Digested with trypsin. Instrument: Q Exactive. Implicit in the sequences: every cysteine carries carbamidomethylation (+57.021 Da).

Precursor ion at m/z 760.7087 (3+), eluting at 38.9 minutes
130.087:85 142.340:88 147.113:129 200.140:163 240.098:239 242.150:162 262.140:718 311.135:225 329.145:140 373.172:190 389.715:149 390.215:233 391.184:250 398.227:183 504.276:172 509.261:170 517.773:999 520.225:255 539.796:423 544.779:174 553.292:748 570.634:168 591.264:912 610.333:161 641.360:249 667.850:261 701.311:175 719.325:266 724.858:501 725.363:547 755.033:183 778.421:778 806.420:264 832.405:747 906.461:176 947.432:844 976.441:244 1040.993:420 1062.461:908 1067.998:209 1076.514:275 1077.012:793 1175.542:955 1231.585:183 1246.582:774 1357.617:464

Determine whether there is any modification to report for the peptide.
No reportable modification.

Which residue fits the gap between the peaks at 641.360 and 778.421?
A residue mass of 137.059, that of histidine (H), matches the observed gap of 137.061.

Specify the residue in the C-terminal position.
K (lysine).

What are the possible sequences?
KALQEAHQQALDDLQAEEDK (0.99)

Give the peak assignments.
517.773,b(9)++
1175.542,y(10)
591.264,y(5)
1062.461,y(9)
947.432,y(8)
778.421,b(7)
1246.582,y(11)
553.292,b(10)++
832.405,y(7)
262.140,y(2)
725.363,b(13)++ isotope
724.858,b(13)++
1357.617,y(12)-NH3
1040.993,y(18)++
1076.514,y(19)++
719.325,y(6)
520.225,y(4)
391.184,y(3)
641.360,b(6)
311.135,int(QEA-H2O)
1067.998,y(19)-NH3++
373.172,y(3)-H2O
755.033,prec-NH3+++
701.311,y(6)-H2O
544.779,b(10)-NH3++
509.261,b(9)-NH3++
200.140,b(2)
242.150,int(LQ)
389.715,b(7)++
329.145,int(QEA)
147.113,y(1)
130.087,y(1)-NH3

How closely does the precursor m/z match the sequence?
theoretical_mz=760.7083; error=+0.6 ppm.